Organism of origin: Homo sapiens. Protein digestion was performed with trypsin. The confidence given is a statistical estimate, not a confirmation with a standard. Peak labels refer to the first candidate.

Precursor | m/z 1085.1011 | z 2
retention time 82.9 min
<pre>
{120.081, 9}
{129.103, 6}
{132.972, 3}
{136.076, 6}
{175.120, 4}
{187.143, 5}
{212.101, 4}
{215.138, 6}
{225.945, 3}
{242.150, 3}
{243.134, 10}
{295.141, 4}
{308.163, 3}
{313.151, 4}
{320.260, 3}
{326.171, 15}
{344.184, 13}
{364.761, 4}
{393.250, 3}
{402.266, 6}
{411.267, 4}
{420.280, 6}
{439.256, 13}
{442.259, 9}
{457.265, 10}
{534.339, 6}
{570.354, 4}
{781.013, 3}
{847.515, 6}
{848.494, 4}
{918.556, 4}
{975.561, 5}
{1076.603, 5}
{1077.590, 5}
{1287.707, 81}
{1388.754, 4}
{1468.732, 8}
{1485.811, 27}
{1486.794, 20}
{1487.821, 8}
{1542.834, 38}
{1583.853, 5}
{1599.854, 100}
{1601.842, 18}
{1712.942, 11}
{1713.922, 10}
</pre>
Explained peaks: 175.120 (y(1) +R) | 534.339 (y(4) +FVL) | 847.515 (y(7) +ALE) | 918.556 (y(8) +A) | 975.561 (y(9) +G) | 1076.603 (y(10) +T) | 1287.707 (y(12) +PN) | 1388.754 (y(13) +T) | 1485.811 (y(14) +P) | 1542.834 (y(15) +G) | 1599.854 (y(16) +G) | 1712.942 (y(17) +L) | 243.134 (b(2) +Q[Deamidated]L) | 344.184 (b(3) +T) | 457.265 (b(4) +L) | 570.354 (b(5) +L) | 326.171 (b(3)-H2O) | 439.256 (b(4)-H2O) | 215.138 (a(2)) | 212.101 (internal PN) | 295.141 (internal TPN-H2O) | 313.151 (internal TPN) | 120.081 (immonium F)
ID: Q[Deamidated]LTLLGGPTPNTGAALEFVLR - very high
PTMs: deamidation on Q1; Precursor mass error: +1.6 ppm; Share of listed intensity explained: 73%; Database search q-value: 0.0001; Protein match: Collagen alpha-3(VI) chain (COL6A3, P12111); Neutral mass: 2168.188 Da